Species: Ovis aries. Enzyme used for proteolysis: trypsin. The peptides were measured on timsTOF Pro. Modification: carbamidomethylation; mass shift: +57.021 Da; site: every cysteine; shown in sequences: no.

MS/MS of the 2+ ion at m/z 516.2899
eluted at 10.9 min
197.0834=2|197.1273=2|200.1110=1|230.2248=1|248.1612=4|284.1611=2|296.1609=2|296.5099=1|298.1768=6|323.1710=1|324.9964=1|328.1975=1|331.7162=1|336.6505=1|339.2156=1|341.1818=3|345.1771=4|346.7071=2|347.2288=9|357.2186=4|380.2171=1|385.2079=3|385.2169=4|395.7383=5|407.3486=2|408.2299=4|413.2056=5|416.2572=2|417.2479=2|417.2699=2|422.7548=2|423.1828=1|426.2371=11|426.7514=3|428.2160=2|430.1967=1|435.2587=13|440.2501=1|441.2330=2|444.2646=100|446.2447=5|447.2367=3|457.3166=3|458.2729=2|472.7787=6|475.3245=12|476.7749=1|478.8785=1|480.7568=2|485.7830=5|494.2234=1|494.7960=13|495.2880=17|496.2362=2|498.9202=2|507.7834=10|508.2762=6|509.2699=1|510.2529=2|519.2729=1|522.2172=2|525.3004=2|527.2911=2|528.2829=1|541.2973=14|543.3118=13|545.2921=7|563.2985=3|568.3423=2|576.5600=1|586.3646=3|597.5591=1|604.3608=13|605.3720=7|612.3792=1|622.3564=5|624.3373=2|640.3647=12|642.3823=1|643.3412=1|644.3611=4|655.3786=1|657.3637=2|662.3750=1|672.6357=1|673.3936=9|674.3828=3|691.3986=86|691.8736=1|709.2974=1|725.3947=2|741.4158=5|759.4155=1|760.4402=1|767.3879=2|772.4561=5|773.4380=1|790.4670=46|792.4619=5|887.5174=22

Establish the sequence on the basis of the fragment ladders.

With m/z 516.2899 and charge 2+, the precursor has a neutral mass of 1030.565 Da.

For the y series, read from the C-terminus and start from water plus a proton (19.018):
y2 248.1612: +229.1434 = possibly K + T (order not shown)
y3 347.2288: +99.0676 = V
y4 475.3245: +128.0957 = K
y5 604.3608: +129.0363 = E
y6 691.3986: +87.0378 = S
y7 790.4670: +99.0684 = V
y8 887.5174: +97.0504 = P
What remains between the final y ion and the whole peptide (MH+)? 144.06 = possibly G + S (order not shown)

b ladder (N-terminus first), start = proton (1.007):
b ion 341.1818: +340.1745 = a gap, left open
b ion 428.2160: +87.0342 = S

The steps fix {144.06}PVSEKV{229.1434}, where a mass stands for residues that they leave open.

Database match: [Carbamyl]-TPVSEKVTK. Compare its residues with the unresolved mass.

- [Carbamyl]-T: calculated 144.053, observed 144.06
- TK: calculated 229.143, observed 229.1434
Calculated mass 1030.566 Da; observed 1030.565 Da.

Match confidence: 90%
Fragment matches: 248.1612 (y2) | 347.2288 (y3) | 475.3245 (y4) | 604.3608 (y5) | 691.3986 (y6) | 790.4670 (y7) | 395.7383 (y7^2+) | 887.5174 (y8) | 444.2646 (y8^2+) | 341.1818 (b3) | 428.2160 (b4) | 457.3166 (y4-18) | 586.3646 (y5-18) | 673.3936 (y6-18) | 772.4561 (y7-18) | 773.4380 (y7-17) | 435.2587 (y8-18^2+) | 323.1710 (b3-18) | 767.3879 (b7-17) | 507.7834 (precursor-17^2+) | 197.1273 (int(PV)) | 284.1611 (int(PVS)) | 345.1771 (int(SEK)) | 413.2056 (int(PVSE)) | 541.2973 (int(PVSEK)) | 640.3647 (int(PVSEKV))